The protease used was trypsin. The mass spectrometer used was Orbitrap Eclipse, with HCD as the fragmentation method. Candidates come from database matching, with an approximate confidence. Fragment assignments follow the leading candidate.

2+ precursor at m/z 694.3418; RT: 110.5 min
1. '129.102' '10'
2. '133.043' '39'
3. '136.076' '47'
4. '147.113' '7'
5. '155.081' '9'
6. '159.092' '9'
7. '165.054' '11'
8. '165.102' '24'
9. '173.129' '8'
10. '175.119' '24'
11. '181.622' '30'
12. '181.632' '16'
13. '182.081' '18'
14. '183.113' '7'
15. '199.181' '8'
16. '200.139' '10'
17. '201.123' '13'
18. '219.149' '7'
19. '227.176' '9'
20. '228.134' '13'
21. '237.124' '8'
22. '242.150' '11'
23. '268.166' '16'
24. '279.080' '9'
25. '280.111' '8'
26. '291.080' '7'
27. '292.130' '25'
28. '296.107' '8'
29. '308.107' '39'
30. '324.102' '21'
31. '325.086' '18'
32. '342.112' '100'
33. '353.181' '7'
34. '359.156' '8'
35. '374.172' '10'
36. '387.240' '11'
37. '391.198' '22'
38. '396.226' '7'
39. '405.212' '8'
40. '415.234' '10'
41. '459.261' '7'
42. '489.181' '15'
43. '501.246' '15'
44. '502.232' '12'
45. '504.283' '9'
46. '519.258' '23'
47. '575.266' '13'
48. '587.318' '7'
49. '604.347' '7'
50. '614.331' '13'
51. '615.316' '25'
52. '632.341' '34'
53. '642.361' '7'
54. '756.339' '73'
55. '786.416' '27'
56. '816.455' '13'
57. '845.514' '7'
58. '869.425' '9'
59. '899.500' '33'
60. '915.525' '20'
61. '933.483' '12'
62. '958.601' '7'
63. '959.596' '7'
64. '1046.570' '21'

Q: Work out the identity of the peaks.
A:
ion	m/z
y1+	182.081
y2+	342.112
y3+	489.181
y6+	756.339
y7+	869.425
b2+	228.134
b3+	391.198
b4+	519.258
b5+	632.341
b7+	786.416
b8+	899.500
b9+	1046.570
y2-H2O+	324.102
b3-NH3+	374.172
b4-H2O+	501.246
b4-NH3+	502.232
b5-H2O+	614.331
b5-NH3+	615.316
a2+	200.139
a5+	604.347
internal PG	155.081
internal QL	242.150
internal LPG	268.166
internal FC[Carbamidomethyl]-CO	280.111
internal YQ	292.130
internal FC[Carbamidomethyl]	308.107
internal QLPG	396.226
internal YQL	405.212
internal PGLF	415.234
internal VYQL	504.283
internal PGLFC[Carbamidomethyl]	575.266
imm C(cam)	133.043
imm Y	136.076

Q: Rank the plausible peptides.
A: QVYQLPGLFC[Carbamidomethyl]Y (99%)

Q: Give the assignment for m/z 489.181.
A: mz=489.181; ion=y3+; description=the last 3 residues (FCY), charge 1+

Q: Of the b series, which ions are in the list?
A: b2, b3, b4, b5, b7, b8 and b9.